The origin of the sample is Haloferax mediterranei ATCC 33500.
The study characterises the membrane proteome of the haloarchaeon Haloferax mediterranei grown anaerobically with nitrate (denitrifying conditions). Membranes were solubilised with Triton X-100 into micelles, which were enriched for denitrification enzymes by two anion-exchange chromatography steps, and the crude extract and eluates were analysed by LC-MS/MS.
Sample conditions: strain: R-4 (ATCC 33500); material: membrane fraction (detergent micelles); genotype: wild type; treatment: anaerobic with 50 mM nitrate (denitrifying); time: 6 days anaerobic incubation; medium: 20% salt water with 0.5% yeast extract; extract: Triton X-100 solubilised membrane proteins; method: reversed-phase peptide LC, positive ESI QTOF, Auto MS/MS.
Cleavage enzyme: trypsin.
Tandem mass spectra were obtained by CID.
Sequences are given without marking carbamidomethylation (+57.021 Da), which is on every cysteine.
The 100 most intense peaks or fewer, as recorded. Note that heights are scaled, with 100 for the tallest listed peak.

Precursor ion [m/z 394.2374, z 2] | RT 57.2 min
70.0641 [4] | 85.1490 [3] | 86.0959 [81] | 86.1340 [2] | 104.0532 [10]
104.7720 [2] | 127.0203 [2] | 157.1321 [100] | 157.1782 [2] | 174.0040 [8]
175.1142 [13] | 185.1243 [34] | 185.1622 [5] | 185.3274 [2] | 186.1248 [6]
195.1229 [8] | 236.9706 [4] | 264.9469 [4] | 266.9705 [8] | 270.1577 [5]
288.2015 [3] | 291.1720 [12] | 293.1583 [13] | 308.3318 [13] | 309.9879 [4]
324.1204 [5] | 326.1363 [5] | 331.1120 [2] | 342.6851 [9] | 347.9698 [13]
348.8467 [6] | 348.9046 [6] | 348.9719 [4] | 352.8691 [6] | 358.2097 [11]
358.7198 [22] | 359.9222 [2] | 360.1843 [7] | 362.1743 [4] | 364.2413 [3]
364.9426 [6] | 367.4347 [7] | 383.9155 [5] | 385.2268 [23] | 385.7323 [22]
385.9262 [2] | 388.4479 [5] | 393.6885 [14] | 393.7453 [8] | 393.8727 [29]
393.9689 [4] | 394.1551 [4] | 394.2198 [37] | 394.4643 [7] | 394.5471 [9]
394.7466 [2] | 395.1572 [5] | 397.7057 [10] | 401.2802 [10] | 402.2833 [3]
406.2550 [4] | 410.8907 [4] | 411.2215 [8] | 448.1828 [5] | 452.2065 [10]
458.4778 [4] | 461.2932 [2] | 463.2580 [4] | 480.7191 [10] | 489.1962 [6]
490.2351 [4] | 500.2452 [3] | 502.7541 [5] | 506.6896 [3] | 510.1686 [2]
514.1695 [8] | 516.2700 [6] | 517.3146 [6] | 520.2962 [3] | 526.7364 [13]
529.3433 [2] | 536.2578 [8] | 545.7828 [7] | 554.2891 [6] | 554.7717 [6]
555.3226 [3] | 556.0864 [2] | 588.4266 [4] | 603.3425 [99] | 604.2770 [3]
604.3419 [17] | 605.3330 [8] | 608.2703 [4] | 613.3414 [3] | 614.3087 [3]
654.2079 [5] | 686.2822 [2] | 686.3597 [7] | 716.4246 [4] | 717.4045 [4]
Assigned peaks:
288.2015: y2
401.2802: y3
603.3425: y5
716.4246: y6
358.7198: y6^2+
185.1243: b2
157.1321: a2
385.2268: p-H2O^2+
86.0959: imm L/I
385.7323: p-H2O^2+ isotope
402.2833: y3 isotope
604.3419: y5 isotope
Proposed sequence: ALSDLLR [0.75]